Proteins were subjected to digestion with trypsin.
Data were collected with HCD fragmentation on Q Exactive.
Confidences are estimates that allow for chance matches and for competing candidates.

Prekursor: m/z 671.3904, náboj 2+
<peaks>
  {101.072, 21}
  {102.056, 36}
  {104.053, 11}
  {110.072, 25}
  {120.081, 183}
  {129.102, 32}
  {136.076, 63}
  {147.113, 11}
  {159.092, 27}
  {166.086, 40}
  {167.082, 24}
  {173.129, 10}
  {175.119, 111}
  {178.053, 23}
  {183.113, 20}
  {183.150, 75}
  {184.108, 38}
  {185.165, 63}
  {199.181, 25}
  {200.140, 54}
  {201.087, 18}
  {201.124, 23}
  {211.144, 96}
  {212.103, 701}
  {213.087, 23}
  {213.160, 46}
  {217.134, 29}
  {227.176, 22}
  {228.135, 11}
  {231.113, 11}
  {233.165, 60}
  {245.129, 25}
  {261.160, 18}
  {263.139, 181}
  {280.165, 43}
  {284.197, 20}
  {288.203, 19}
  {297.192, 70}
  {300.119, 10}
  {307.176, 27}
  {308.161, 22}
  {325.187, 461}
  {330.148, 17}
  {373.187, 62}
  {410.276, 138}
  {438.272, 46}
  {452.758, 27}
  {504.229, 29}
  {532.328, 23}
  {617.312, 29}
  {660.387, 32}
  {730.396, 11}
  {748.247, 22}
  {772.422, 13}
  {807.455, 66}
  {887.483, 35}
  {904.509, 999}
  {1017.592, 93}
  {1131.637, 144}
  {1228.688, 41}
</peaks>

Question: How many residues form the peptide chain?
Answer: 11 residues.

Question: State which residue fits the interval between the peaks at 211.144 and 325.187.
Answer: A residue mass of 114.043, that of asparagine (N), matches the observed gap of 114.043.

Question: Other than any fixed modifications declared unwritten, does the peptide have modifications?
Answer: Modifications to report: none.

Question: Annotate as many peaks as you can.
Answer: 175.119 (y1), 288.203 (y2), 532.328 (y4), 660.387 (y5), 807.455 (y6), 904.509 (y7), 452.758 (y7++), 1017.592 (y8), 1131.637 (y9), 1228.688 (y10), 211.144 (b2), 325.187 (b3), 438.272 (b4), 887.483 (y7-NH3), 307.176 (b3-H2O), 308.161 (b3-NH3), 183.150 (a2), 297.192 (a3), 410.276 (a4), 184.108 (int PN-CO), 199.181 (int LL-CO), 200.140 (int NI-CO), 212.103 (int PN), 217.134 (int PF-CO), 227.176 (int LL), 228.135 (int NI), 245.129 (int PF), 373.187 (int PFQ), 504.229 (int PFQM), 617.312 (int PFQML), 730.396 (int PFQMLL), 101.072 (immonium Q), 104.053 (immonium M), 120.081 (immonium F)

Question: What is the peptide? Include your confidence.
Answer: IPNIPFQMLLR
ID confidence: confident, 99%
Lower-ranked matches: n/a

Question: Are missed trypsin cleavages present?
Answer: No missed sites.